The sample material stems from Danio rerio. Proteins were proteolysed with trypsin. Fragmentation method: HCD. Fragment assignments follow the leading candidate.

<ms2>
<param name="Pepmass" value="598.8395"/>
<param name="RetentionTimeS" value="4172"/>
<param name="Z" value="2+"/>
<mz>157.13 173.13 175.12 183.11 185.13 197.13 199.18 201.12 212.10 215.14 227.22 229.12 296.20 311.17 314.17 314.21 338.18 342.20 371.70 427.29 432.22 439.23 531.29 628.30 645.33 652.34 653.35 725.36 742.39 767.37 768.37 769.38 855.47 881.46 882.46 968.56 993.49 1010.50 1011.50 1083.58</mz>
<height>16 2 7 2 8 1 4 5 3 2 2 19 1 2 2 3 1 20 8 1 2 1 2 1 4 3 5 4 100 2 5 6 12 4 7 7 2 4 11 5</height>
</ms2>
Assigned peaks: 175.12 (y1), 432.22 (y3), 531.29 (y4), 645.33 (y5), 742.39 (y6), 371.70 (y6(2+)), 855.47 (y7), 968.56 (y8), 1083.58 (y9), 229.12 (b2), 342.20 (b3), 628.30 (y5-NH3), 725.36 (y6-NH3), 201.12 (a2), 314.21 (a3), 212.10 (int. PN), 311.17 (int. PNV), 439.23 (int. PNVQ)
Peptide call: IDIIPNVQER - very high, 99%
Mods: none | Chemical formula: C52H89N15O17 | Monoisotopic mass: 1195.6561 Da | Share of listed intensity explained: 69% | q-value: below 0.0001 | From protein: Heat shock protein HSP 90-beta (hsp90ab1, O57521) | Protein positions: 72-81 | Organism: Danio rerio | Order taken from the database: Q8-E9